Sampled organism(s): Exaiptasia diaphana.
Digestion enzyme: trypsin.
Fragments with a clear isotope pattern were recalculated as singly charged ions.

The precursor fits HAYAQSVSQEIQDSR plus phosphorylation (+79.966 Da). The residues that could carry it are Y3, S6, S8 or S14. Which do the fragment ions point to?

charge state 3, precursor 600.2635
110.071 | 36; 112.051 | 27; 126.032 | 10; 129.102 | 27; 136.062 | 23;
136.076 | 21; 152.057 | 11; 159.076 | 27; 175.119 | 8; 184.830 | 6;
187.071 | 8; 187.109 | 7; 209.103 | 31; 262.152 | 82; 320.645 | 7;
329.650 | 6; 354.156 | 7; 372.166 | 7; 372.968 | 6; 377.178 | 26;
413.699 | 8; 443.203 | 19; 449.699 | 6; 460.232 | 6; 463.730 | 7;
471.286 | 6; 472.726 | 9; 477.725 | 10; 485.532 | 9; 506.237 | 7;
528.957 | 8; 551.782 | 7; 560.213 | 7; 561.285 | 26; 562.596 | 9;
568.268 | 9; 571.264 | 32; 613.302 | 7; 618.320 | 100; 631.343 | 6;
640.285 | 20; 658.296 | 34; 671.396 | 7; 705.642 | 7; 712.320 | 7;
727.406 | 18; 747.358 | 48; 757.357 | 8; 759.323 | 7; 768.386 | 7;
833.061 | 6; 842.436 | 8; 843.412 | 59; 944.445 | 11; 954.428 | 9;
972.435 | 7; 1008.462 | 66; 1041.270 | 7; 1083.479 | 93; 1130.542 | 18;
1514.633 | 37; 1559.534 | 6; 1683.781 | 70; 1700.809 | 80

It is on S8, making the peptide HAYAQSVS(+79.97)QEIQDSR. Compatible with b6^2 at 329.650, b6 at 658.296 and b7 at 757.357: S8. Not compatible: S6. It is S8, and not Y3, that fits b4 at 443.203, b5 at 571.264 and b6 at 658.296. The signal assigned to y2 at 262.152, y5 at 618.320 and y6 at 747.358 is compatible with S8 and not with S14.

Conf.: almost certain, 99%
Fragment matches: 110.071 imm H; 136.076 imm Y; 175.119 y1; 187.109 internal SV; 209.103 b2; 262.152 y2; 320.645 b6-18^2; 329.650 b6^2; 354.156 b3-18; 372.166 b3; 377.178 y3; 413.699 b8-98^2; 443.203 b4; 472.726 y8-98^2; 477.725 b9-98^2; 571.264 b5; 618.320 y5; 640.285 b6-18; 658.296 b6; 747.358 y6; 757.357 b7; 944.445 y8-98; 1083.479 b10-98; 1130.542 y10-98